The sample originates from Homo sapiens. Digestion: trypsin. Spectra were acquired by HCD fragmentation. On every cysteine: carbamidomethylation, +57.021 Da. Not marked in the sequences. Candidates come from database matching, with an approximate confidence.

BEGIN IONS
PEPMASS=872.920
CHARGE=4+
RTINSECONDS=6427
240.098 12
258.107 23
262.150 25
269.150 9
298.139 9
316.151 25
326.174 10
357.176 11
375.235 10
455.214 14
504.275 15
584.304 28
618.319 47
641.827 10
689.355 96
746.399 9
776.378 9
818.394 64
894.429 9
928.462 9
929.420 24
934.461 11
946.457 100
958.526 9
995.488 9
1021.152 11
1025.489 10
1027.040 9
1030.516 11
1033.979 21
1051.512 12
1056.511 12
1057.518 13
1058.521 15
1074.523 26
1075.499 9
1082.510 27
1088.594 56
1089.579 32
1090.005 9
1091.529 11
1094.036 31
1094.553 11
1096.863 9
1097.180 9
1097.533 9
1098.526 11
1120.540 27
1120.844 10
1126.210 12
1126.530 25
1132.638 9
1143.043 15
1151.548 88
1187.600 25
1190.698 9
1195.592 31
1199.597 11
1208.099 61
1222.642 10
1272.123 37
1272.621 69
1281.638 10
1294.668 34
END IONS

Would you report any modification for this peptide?
Yes, deamidation on N3.

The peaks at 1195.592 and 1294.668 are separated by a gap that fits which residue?
They sit 99.076 apart, and that matches valine (V) (residue mass 99.068).

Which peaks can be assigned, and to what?
* 262.150 = y2
* 375.235 = y3
* 504.275 = y4
* 618.319 = y5
* 689.355 = y6
* 818.394 = y7
* 946.457 = y8
* 1074.523 = y9
* 1187.600 = y10
* 1033.979 = y18^2
* 1058.521 = y28^3
* 1096.863 = y29^3
* 316.151 = b3
* 1082.510 = b10
* 1195.592 = b11
* 1294.668 = b12
* 776.378 = b14^2
* 1094.036 = b20^2
* 1151.548 = b21^2
* 1208.099 = b22^2
* 1272.123 = b23^2
* 928.462 = y8-H2O
* 929.420 = y8-NH3
* 1056.511 = y9-H2O
* 1025.489 = y18-NH3^2
* 298.139 = b3-H2O
* 1143.043 = b21-NH3^2
* 1199.597 = b22-NH3^2
* 240.098 = int(QE-H2O)
* 258.107 = int(QE)
* 357.176 = int(VQE)
* 1057.518 = y9-H2O 13C
* 1272.621 = b23^2 13C

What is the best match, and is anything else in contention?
{"LSN[+0.9840]LSNLSHDLVQEAIDHAQDLQQEANELSR": "95%"}

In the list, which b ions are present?
b3, b10, b11, b12, b14, b20, b21, b22 and b23.

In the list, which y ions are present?
y2, y3, y4, y5, y6, y7, y8, y9, y10, y18, y28 and y29.